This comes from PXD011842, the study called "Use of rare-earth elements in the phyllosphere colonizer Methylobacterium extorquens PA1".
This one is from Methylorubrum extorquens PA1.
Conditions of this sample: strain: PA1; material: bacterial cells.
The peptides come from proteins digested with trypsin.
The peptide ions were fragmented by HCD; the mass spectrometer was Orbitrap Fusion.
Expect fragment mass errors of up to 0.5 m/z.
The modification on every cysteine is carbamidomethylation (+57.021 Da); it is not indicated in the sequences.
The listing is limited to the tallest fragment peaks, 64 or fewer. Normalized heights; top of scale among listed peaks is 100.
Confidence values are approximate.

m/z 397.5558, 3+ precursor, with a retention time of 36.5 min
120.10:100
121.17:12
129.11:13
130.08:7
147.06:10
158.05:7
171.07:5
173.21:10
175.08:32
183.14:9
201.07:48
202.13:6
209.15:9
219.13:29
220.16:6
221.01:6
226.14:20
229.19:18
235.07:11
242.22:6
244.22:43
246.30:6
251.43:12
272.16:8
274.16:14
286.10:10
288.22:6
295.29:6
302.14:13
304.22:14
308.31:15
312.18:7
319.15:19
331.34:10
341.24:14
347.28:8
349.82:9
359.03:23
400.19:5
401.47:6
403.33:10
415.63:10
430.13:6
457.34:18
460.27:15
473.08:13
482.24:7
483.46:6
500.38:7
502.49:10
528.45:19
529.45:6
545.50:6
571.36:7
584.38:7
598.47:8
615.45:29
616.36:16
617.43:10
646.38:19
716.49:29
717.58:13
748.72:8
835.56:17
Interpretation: FVDLTSAGPKR - secure
Mods: none
Calculated mass: 1189.6455 Da
Error: +0.0 ppm
Cleavages seen: 8 of 10
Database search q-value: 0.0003
Neutral mass: 1189.646 Da
Residues the ladder does not order: F1-V2, P9-K10
What each peak is:
120.10:100 [imm(F)]
121.17:12 [unassigned]
129.11:13 [unassigned]
130.08:7 [unassigned]
147.06:10 [unassigned]
158.05:7 [unassigned]
171.07:5 [unassigned]
173.21:10 [unassigned]
175.08:32 [y1]
183.14:9 [unassigned]
201.07:48 [y3^2]
202.13:6 [unassigned]
209.15:9 [unassigned]
219.13:29 [a2]
220.16:6 [unassigned]
221.01:6 [unassigned]
226.14:20 [unassigned]
229.19:18 [b2-H2O or y4^2]
235.07:11 [unassigned]
242.22:6 [unassigned]
244.22:43 [unassigned]
246.30:6 [unassigned]
251.43:12 [unassigned]
272.16:8 [unassigned]
274.16:14 [unassigned]
286.10:10 [unassigned]
288.22:6 [unassigned]
295.29:6 [unassigned]
302.14:13 [unassigned]
304.22:14 [unassigned]
308.31:15 [y6^2]
312.18:7 [unassigned]
319.15:19 [unassigned]
331.34:10 [unassigned]
341.24:14 [unassigned]
347.28:8 [unassigned]
349.82:9 [unassigned]
359.03:23 [y7^2 or b7-H2O^2]
400.19:5 [y3]
401.47:6 [unassigned]
403.33:10 [unassigned]
415.63:10 [y8^2]
430.13:6 [unassigned]
457.34:18 [y4]
460.27:15 [unassigned]
473.08:13 [y9^2]
482.24:7 [unassigned]
483.46:6 [unassigned]
500.38:7 [unassigned]
502.49:10 [unassigned]
528.45:19 [y5]
529.45:6 [y5+i]
545.50:6 [unassigned]
571.36:7 [unassigned]
584.38:7 [unassigned]
598.47:8 [unassigned]
615.45:29 [y6]
616.36:16 [unassigned]
617.43:10 [unassigned]
646.38:19 [unassigned]
716.49:29 [y7]
717.58:13 [y7+i]
748.72:8 [unassigned]
835.56:17 [unassigned]